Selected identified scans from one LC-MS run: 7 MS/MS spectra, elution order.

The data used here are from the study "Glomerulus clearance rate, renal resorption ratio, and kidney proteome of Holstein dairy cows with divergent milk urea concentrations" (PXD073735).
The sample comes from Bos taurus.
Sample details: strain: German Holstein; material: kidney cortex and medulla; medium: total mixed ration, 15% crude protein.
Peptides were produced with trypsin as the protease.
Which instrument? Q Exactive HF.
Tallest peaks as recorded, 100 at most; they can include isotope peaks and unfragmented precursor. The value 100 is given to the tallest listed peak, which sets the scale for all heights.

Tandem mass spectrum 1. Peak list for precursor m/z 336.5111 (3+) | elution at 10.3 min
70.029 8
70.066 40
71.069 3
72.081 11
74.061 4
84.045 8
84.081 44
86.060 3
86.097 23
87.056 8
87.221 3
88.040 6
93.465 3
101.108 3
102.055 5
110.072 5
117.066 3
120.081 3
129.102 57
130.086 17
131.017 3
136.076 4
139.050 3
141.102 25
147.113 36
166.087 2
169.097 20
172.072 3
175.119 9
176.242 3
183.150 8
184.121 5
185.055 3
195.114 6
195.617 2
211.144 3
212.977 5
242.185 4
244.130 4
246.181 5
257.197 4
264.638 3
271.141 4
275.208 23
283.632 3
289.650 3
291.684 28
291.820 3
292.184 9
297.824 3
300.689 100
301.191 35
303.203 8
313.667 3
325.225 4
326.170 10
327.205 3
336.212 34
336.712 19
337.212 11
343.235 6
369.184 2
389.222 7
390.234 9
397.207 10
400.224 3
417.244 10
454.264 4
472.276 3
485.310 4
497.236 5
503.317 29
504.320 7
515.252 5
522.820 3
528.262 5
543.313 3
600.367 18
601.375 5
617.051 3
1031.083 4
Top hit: KLM(+15.99)SDNGVK
Probability correct: 0.99
Explained intensity: 29%
Cleavages seen: 6 of 8
Order not shown by the fragments: K1-L2, S4-D5
Peak annotations:
ion	m/z
y1 +K	147.113
y1^2	74.061
y2 +V	246.181
y3 +G	303.203
y4 +N	417.244
b2 +KL	242.185
b3 +M(+15.99)	389.222
b3^2	195.114
y1-18	129.102
y1-17	130.086
b3-64	325.225
a1	101.108
Imm-V	72.081
Imm-K-17	84.081
Imm-L/I	86.097
Imm-N	87.056
Imm-D	88.040
b3^2+i	195.617

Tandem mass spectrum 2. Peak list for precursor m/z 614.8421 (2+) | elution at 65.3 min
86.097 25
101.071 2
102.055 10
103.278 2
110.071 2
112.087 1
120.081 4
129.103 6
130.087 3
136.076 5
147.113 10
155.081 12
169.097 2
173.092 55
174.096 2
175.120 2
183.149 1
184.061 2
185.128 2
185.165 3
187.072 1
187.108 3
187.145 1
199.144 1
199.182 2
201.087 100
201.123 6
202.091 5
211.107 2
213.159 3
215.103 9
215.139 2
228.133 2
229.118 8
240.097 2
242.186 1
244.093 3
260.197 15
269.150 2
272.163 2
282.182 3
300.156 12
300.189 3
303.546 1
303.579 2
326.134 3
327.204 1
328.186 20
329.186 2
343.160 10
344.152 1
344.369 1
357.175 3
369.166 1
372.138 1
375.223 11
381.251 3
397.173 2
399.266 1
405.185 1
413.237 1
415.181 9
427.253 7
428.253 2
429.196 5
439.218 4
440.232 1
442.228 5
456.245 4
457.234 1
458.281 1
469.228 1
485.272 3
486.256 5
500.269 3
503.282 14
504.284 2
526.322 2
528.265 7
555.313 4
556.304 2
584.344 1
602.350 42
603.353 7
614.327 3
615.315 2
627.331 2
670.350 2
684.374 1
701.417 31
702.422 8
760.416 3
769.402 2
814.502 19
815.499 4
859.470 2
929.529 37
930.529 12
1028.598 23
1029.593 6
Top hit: AEVDLVVQDLK
Probability correct: 0.99
Explained intensity: 85%
Cleavages seen: 9 of 10
Protein's organism: Bos taurus
Order not shown by the fragments: A1-E2
Peak annotations:
ion	m/z
y1 +K	147.113
y2 +L	260.197
y3 +D	375.223
y4 +Q	503.282
y5 +V	602.350
y6 +V	701.417
y7 +L	814.502
y8 +D	929.529
y9 +V	1028.598
b2 +AE	201.087
b3 +V	300.156
b4 +D	415.181
b5 +L	528.265
b6 +V	627.331
y1-18	129.103
y1-17	130.087
y2-18	242.186
y4-18	485.272
y4-17	486.256
y5-18	584.344
b4-18	397.173
a2	173.092
a3	272.163
a5	500.269
int LV-28	185.165
int VD-28	187.108
int VV	199.144
int EV-28	201.123
int EV-18	211.107
int LV	213.159
int VD	215.103
int VQ	228.133
int EV	229.118
int QD	244.093
int VVQ	327.204
int VDL	328.186
int VQD	343.160
int QDL	357.175
int VDLV	427.253
int VVQD	442.228
int VQDL	456.245
Imm-L/I	86.097
Imm-Q	101.071
Imm-E	102.055
a2+i	174.096
b2+i	202.091
int VDL+i	329.186
int VDLV+i	428.253
y4+i	504.284
y5+i	603.353
y6+i	702.422
y7+i	815.499
y8+i	930.529
y9+i	1029.593

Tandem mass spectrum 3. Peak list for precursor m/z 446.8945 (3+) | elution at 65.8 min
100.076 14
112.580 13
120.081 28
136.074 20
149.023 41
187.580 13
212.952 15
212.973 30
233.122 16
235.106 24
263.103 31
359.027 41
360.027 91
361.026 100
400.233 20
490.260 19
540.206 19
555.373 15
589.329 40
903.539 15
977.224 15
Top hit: DFYNPLVASGQK
Probability correct: 0.90
Explained intensity: 32%
Cleavages seen: 4 of 11
Protein's organism: Bos taurus
Order not shown by the fragments: D1-F2, Y3-N4, P5-L6, A8-K12
Peak annotations:
ion	m/z
y5	490.260
y6 +V	589.329
y8^2 +PL	400.233
b2 +DF	263.103
b4 +YN	540.206
a2	235.106
Imm-F	120.081
Imm-Y	136.074

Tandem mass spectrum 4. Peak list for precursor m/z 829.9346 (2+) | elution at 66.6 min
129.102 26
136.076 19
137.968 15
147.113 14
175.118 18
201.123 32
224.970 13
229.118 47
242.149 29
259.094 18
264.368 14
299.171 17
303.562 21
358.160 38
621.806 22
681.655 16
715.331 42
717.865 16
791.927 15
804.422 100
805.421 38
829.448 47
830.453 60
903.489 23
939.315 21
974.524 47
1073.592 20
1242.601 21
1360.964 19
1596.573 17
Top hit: VEVEEVAVPEGFVQK
Probability correct: 0.90
Explained intensity: 46%
Cleavages seen: 6 of 14
Protein's organism: Bos taurus
Order not shown by the fragments: V1-E2, V3-E5, P9-Q14
Peak annotations:
ion	m/z
y1 +K	147.113
y7	804.422
y8 +V	903.489
y9 +A	974.524
y10 +V	1073.592
b2 +VE	229.118
y1-18	129.102
a2	201.123
int EVE	358.160
y7+i	805.421

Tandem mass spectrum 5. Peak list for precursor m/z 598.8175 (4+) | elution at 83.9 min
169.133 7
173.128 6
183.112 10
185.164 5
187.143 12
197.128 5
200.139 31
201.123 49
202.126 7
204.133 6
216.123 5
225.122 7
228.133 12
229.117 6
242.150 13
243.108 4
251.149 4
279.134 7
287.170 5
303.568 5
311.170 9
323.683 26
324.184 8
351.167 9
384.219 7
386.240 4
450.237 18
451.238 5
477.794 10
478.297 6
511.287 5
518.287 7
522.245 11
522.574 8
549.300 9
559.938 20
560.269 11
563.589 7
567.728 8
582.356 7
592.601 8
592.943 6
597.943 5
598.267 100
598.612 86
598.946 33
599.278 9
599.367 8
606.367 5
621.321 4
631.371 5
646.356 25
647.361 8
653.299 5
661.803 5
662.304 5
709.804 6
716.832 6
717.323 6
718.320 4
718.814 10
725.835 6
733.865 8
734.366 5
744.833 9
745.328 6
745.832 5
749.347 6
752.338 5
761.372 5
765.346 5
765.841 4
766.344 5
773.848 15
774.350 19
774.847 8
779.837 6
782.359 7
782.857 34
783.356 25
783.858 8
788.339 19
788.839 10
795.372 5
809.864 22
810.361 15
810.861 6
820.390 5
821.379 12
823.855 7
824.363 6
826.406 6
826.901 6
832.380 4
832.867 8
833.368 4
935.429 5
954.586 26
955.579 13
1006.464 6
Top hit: NITLSLVANPSHLEAADPVVM(+15.99)GK
Probability correct: 0.99
Explained intensity: 19%
Cleavages seen: 8 of 22
Order not shown by the fragments: N1-I2, T3-V7, A8-N9, P10-D17, G22-K23
Peak annotations:
ion	m/z
y2 +GK	204.133
y3 +M(+15.99)	351.167
y4 +V	450.237
y5 +V	549.300
y6 +P	646.356
y6^2	323.683
y14^2	733.865
y16^2 +AN	826.406
b2 +NI	228.133
y3-64	287.170
y4-64	386.240
y6-64	582.356
b3-18	311.170
b5-18	511.287
a2	200.139
y6^2+i	324.184
y4+i	451.238
y6+i	647.361
y14^2+i	734.366
y16^2+i	826.901

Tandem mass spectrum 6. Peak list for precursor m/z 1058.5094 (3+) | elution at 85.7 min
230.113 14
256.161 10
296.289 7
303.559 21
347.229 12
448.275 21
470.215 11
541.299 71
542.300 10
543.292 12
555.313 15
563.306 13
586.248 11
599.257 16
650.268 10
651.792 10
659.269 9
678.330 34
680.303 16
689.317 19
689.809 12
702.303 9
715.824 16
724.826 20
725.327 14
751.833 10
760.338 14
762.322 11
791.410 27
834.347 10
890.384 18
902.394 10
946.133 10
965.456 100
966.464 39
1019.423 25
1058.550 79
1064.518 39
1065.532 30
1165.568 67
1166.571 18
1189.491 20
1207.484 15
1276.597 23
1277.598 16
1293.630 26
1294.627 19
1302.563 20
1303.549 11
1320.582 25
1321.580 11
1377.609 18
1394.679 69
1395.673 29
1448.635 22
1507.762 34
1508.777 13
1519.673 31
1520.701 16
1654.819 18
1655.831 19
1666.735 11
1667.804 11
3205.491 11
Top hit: GQFHEYQESTIGAAFLTQTVC(+71.04)LDDTTVK
Probability correct: 0.99
Explained intensity: 73%
Cleavages seen: 21 of 27
Protein's organism: Bos taurus
Order not shown by the fragments: G1-H4, S9-T10, T26-K28
Peak annotations:
ion	m/z
y3 +TVK	347.229
y4 +T	448.275
y5 +D	563.306
y6 +D	678.330
y7 +L	791.410
y8 +C(+71.04)	965.456
y9 +V	1064.518
y10 +T	1165.568
y11 +Q	1293.630
y12 +T	1394.679
y13 +L	1507.762
y14 +F	1654.819
b4	470.215
b5 +E	599.257
b6 +Y	762.322
b7 +Q	890.384
b8 +E	1019.423
b10 +ST	1207.484
b11 +I	1320.582
b12 +G	1377.609
b12^2	689.317
b13 +A	1448.635
b13^2	724.826
b14 +A	1519.673
b14^2	760.338
b15 +F	1666.735
y11-17	1276.597
b10-18	1189.491
b11-18	1302.563
b11-17	1303.549
b11-18^2	651.792
b12-18^2	680.303
b13-18^2	715.824
b14-17^2	751.833
int TQ	230.113
b13^2+i	725.327
y8+i	966.464
y10+i	1166.571
y11-17+i	1277.598
y11+i	1294.627
b11+i	1321.580
y12+i	1395.673
y13+i	1508.777
y14+i	1655.831

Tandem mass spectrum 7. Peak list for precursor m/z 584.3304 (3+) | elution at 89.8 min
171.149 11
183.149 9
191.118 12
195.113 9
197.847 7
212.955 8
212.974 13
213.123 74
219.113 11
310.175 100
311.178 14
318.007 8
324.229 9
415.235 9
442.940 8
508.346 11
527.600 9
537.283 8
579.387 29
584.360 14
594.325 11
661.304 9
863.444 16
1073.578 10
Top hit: FALTMDLAPLLLAAPPP
Probability correct: 0.90
Explained intensity: 75%
Cleavages seen: 5 of 16
Order not shown by the fragments: F1-A2, L3-A8, P9-L10, L11-A14
Peak annotations:
ion	m/z
y2 +PP	213.123
y3 +P	310.175
b2 +FA	219.113
b8	863.444
b10 +PL	1073.578
y2-18	195.113
b4-18	415.235
b6-18	661.304
a2	191.118
int PLL	324.229
int PLLLA	508.346
int PLLLAA	579.387
y3+i	311.178